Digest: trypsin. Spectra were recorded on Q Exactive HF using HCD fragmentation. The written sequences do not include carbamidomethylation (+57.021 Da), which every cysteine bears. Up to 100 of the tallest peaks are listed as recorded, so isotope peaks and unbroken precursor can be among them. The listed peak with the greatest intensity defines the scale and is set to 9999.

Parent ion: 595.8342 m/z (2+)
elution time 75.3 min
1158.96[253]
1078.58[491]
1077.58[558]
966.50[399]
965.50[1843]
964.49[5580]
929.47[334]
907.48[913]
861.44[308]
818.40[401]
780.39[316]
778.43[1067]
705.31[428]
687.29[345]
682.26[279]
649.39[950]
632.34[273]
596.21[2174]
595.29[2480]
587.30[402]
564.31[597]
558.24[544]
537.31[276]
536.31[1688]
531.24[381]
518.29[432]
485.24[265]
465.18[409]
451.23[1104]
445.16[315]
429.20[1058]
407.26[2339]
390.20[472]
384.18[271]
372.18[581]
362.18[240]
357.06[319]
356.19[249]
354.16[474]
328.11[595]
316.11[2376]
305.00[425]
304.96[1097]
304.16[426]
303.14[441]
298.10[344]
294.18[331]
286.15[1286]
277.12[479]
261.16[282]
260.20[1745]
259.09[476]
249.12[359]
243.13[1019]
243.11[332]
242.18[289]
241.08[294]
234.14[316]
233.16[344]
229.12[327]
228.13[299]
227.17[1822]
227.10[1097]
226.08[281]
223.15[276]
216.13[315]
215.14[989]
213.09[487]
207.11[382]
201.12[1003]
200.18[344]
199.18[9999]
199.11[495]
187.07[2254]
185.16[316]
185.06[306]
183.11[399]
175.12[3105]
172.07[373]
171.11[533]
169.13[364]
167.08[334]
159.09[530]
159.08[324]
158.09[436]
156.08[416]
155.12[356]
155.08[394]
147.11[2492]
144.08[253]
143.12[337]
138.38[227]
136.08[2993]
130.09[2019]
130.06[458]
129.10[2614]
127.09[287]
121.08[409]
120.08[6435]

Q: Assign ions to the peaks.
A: 147.11 -> y1, 260.20 -> y2, 407.26 -> y3, 536.31 -> y4, 649.39 -> y5, 778.43 -> y6, 907.48 -> y7, 964.49 -> y8, 1077.58 -> y9, 227.17 -> b2, 129.10 -> y1-18, 130.09 -> y1-17, 242.18 -> y2-18, 518.29 -> y4-18, 199.18 -> a2, 143.12 -> LG-28 internal, 159.08 -> GE-28 internal, 171.11 -> LG internal, 187.07 -> GE internal, 215.14 -> EI-28 internal, 233.16 -> FL-28 internal, 241.08 -> EE-18 internal, 243.13 -> EI internal, 249.12 -> EF-28 internal, 259.09 -> EE internal, 261.16 -> FL internal, 277.12 -> EF internal, 298.10 -> GEE-18 internal, 316.11 -> GEE internal, 354.16 -> EEI-18 internal, 372.18 -> EEI internal, 390.20 -> IEF internal, 429.20 -> LGEE internal, 120.08 -> imm F, 121.08 -> imm F M+1, 200.18 -> a2 M+1, 537.31 -> y4 M+1, 965.50 -> y8 M+1, 966.50 -> y8 M+2, 1078.58 -> y9 M+1

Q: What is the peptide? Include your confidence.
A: LLGEEIEFLK (confident)